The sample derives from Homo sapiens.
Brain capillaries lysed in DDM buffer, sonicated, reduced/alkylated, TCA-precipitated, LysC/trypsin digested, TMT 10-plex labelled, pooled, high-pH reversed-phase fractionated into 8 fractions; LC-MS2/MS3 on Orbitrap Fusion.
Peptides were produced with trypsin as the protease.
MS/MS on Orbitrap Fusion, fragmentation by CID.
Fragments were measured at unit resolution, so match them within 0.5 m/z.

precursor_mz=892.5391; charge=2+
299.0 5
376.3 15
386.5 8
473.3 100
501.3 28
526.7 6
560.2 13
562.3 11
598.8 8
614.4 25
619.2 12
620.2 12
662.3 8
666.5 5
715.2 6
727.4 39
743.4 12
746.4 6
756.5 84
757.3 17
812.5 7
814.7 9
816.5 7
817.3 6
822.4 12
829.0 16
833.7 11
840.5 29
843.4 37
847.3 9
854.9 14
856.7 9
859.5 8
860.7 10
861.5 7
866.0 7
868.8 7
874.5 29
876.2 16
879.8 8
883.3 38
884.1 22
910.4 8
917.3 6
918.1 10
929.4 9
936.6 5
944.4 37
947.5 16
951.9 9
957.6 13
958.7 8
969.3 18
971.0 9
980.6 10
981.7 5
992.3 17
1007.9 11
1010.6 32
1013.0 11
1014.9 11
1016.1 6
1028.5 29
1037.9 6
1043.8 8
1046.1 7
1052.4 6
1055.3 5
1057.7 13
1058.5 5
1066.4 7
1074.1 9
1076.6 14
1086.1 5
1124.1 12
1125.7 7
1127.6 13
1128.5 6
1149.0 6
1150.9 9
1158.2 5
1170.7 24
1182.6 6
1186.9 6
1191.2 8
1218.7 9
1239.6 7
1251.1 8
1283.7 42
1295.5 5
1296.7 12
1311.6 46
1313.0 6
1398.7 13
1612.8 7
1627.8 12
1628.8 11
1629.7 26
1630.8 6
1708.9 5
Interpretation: [TMT6plex]-GVDILLTSPWPK[TMT6plex] [high]
Modified residues: a TMT 6/10/11-plex tag on the N-terminus and a TMT 6/10/11-plex tag on K12 | Molecular formula: C79[13C]8H140N16[15N]2O21 | Monoisotopic mass: 1783.0650 Da | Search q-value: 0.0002 | Observed mass: 1783.064 Da | Residues the ladder does not order: G1-V2
Explained peaks: 376.3 is y1 | 473.3 is y2 | 756.5 is y4 | 843.4 is y5 | 944.4 is y6 | 1057.7 is y7 | 1170.7 is y8 | 1283.7 is y9 | 1398.7 is y10 | 501.3 is b3 | 614.4 is b4 | 727.4 is b5 | 840.5 is b6 | 1028.5 is b8 | 1125.7 is b9 | 1311.6 is b10 | 822.4 is b6-18 | 1010.6 is b8-18 | 812.5 is a6 | 883.3 is prec-18^2 | 757.3 is y4 iso1 | 1058.5 is y7 iso1